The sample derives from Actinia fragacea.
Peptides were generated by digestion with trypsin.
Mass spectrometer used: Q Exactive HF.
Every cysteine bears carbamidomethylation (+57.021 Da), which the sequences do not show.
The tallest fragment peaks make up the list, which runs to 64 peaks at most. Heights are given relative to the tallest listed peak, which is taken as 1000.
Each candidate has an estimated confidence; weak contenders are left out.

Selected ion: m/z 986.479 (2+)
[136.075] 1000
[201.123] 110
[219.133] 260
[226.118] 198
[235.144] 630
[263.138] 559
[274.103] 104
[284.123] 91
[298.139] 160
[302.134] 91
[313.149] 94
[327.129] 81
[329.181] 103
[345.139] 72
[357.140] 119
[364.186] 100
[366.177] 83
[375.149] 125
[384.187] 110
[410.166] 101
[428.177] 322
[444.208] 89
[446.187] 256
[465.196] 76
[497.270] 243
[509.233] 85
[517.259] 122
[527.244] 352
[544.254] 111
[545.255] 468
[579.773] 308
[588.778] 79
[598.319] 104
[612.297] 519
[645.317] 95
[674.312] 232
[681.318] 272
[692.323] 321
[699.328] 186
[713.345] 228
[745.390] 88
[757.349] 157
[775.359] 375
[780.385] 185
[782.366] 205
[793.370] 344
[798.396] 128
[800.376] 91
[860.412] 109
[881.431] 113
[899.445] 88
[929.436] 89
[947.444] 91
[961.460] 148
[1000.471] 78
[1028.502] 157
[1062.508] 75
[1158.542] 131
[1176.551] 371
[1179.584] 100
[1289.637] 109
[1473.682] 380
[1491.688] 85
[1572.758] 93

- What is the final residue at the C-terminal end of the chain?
  Threonine, symbol T.

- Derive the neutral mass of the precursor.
  The value is 1970.943 Da, the product of (m/z − 1.00728) and 2.

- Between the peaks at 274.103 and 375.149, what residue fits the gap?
  The separation is 101.046, consistent with threonine (T) at residue mass 101.048.

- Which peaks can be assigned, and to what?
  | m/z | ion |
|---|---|
| 219.13 | y2 |
| 1179.58 | y11 |
| 274.10 | b3 |
| 375.15 | b4 |
| 446.19 | b5 |
| 545.26 | b6 |
| 692.32 | b7 |
| 793.37 | b8 |
| 1176.55 | b12 |
| 1289.64 | b13 |
| 1491.69 | b15 |
| 201.12 | y2-H2O |
| 364.19 | y3-H2O |
| 357.14 | b4-H2O |
| 428.18 | b5-H2O |
| 527.24 | b6-H2O |
| 674.31 | b7-H2O |
| 775.36 | b8-H2O |
| 1000.47 | b10-H2O |
| 1158.54 | b12-H2O |
| 1473.68 | b15-H2O |
| 1572.76 | b16-H2O |
| 517.26 | a6 |
| 226.12 | int(PQ) |
| 235.14 | int(VY-CO) |
| 263.14 | int(VY) |
| 284.12 | int(DSV-H2O) |
| 302.13 | int(DSV) |
| 313.15 | int(PQS) |
| 329.18 | int(GTAV) |
| 345.14 | int(DGTA) |
| 384.19 | int(PQSA) |
| 465.20 | int(DSVY) |
| 497.27 | int(PQSAI) |
| 612.30 | int(PQSAID) |
| 136.08 | immonium Y |

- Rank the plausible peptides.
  {"TDGTAVFTPQSAIDSVYVT": "99%"}

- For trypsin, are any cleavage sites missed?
  Missed cleavages: none.

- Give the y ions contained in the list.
  y2 and y11.

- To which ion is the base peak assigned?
  m/z 136.075 is identified as immonium Y, representing the immonium ion of tyrosine.

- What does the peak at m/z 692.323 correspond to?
  The peak at m/z 692.323 is assigned to b7, which represents the first 7 residues (TDGTAVF), charge 1+.